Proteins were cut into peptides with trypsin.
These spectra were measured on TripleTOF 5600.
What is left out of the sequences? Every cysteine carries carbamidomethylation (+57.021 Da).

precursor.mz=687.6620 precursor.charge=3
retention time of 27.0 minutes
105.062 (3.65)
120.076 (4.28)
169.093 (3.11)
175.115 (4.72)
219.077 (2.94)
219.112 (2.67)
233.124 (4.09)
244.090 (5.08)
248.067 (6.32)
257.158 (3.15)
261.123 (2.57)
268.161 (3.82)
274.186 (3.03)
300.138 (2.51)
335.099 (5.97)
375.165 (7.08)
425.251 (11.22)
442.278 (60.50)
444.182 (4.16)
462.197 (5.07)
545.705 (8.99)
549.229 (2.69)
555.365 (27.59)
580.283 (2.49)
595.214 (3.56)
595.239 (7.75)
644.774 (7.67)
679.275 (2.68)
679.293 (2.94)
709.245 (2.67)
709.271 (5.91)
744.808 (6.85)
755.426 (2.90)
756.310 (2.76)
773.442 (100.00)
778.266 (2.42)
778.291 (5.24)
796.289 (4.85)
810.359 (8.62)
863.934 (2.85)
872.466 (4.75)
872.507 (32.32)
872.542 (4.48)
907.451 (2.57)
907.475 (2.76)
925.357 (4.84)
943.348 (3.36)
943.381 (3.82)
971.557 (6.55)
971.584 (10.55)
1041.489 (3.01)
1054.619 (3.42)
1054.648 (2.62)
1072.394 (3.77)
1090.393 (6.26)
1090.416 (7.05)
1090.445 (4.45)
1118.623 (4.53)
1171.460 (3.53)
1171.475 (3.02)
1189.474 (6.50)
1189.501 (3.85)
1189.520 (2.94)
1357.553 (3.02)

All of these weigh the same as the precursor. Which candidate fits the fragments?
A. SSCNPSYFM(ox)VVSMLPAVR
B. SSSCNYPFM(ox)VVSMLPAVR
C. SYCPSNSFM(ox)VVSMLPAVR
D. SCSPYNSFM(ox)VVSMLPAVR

The peptide is SCSPYNSFM(ox)VVSMLPAVR (D). Counting the matched b and y ions gives 13 for A, 11 for B, 13 for C and 17 for D.

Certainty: 99%
Fragment matches:
y2: 274.19
y4: 442.28
y5: 555.37
y7: 773.44
y8: 872.51
y9: 971.56
y10: 1118.62
y15++: 863.93
y16++: 907.45
b2: 248.07
b3: 335.10
b5: 595.21
b6: 709.27
b7: 796.29
b8: 943.35
b9: 1090.39
b10: 1189.47
y2-NH3: 257.16
y4-NH3: 425.25
y7-H2O: 755.43
b7-H2O: 778.29
b8-H2O: 925.36
b9-H2O: 1072.39
b10-H2O: 1171.46
b12-H2O: 1357.55
int. SM: 219.08
int. PY: 261.12
int. PYN: 375.17
int. SPYN: 462.20